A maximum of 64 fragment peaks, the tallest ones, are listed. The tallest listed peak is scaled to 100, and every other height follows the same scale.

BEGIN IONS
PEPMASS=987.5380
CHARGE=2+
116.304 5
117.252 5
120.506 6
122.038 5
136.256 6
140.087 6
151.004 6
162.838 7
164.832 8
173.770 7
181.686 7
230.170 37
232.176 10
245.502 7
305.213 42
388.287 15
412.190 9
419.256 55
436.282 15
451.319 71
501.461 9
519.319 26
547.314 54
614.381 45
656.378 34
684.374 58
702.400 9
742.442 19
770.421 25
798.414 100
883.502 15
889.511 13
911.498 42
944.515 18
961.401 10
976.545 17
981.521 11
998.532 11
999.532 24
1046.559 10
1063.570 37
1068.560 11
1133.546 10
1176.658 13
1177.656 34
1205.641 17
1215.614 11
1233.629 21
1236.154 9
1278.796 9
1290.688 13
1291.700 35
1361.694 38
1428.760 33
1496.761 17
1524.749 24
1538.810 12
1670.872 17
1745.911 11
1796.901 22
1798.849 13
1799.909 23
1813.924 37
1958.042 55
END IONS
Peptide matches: {"(+304.21)-NQHNISSFQYK(+304.21)": "very strong"}
Mods: a TMTpro tag on the N-terminus and a TMTpro tag on K11
Calculated monoisotopic mass: 1973.0616 Da
Precursor error: -0.1 ppm
Explained intensity: 50%
Backbone bonds with an ion: 10 of 10
Protein: Nebulette (Nebl, Q3UU58)
Protein positions: 51-61
Taxon: Mus musculus
Observed mass: 1973.061 Da
Residues the ladder does not order: none
Annotation:
m/z 305.213: cleaved tag
m/z 419.256: b1
m/z 451.319: y1
m/z 519.319: a2
m/z 547.314: b2
m/z 614.381: y2
m/z 656.378: a3
m/z 684.374: b3
m/z 742.442: y3
m/z 770.421: a4
m/z 798.414: b4
m/z 883.502: a5
m/z 889.511: y4
m/z 911.498: b5
m/z 976.545: y5
m/z 998.532: b6
m/z 1063.570: y6
m/z 1176.658: y7
m/z 1215.614: b8-NH3
m/z 1290.688: y8

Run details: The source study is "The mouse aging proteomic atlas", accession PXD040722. The sample is from Mus musculus. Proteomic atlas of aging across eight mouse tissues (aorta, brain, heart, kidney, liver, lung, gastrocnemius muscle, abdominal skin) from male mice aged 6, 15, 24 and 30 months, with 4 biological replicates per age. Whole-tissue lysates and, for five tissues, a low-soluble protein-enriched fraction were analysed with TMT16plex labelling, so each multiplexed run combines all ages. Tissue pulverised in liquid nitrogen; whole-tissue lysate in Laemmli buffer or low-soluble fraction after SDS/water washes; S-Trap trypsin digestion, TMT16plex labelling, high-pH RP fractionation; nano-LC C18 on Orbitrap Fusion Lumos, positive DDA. Recorded for this sample: strain: C57BL/6J; genotype: wild type; mixed in run: ages 6, 15, 24 and 30 months. Digestion protease: trypsin. Analysis was carried out on Orbitrap Fusion Lumos.